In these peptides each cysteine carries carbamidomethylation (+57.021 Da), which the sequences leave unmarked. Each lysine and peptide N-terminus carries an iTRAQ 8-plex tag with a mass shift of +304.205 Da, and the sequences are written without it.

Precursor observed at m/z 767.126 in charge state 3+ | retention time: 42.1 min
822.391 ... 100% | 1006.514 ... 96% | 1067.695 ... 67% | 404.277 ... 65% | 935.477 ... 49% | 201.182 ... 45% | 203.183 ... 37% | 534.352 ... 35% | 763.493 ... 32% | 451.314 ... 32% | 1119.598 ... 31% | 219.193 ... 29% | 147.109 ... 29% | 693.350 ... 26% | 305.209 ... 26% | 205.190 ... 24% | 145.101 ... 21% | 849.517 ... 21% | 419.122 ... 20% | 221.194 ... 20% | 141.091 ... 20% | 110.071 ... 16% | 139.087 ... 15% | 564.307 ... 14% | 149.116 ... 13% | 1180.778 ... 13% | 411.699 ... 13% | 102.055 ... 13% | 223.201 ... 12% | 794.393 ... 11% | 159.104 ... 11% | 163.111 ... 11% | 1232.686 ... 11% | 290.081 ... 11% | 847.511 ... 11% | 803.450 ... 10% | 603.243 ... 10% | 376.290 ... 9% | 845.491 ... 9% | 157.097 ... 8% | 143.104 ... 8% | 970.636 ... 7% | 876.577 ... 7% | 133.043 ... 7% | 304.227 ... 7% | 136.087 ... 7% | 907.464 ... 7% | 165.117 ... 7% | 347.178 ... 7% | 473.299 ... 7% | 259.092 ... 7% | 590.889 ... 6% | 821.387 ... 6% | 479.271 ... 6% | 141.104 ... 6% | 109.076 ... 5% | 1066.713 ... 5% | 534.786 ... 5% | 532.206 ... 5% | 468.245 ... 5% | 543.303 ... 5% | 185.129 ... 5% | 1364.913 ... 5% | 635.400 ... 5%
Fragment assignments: 822.391 b4; 1006.514 b6; 1067.695 y4; 404.277 b1; 935.477 b5; 534.352 y4++; 451.314 y1; 1119.598 b7; 693.350 b3; 305.209 tag ion; 419.122 int. CEE; 564.307 b2; 1180.778 y5; 102.055 immonium E; 794.393 a4; 1232.686 b8; 290.081 int. CE; 376.290 a1; 970.636 y3; 133.043 immonium C(cam); 259.092 int. EE; 590.889 y5++; 532.206 int. CEEI; 185.129 int. IA; 1364.913 y7
Rank 1: VCEEIAIIPSKK (prob. 0.99)
PTMs: only the fixed ones | Chemical formula: C82[13C]21H179N24[15N]3O28S | Calculated mass: 2298.3749 Da | Intensity explained: 56% | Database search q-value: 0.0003 | Neutral mass: 2298.356 Da | Residues the ladder does not order: S10-K11

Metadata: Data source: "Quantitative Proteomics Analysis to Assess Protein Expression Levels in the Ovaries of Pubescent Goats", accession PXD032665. The analysed material came from Capra hircus. Recorded for this sample: strain: Anhui white goat; material: ovary; itraq mix: prepubertal and pubertal ovaries. Protease used: trypsin. Measured on Q Exactive HF.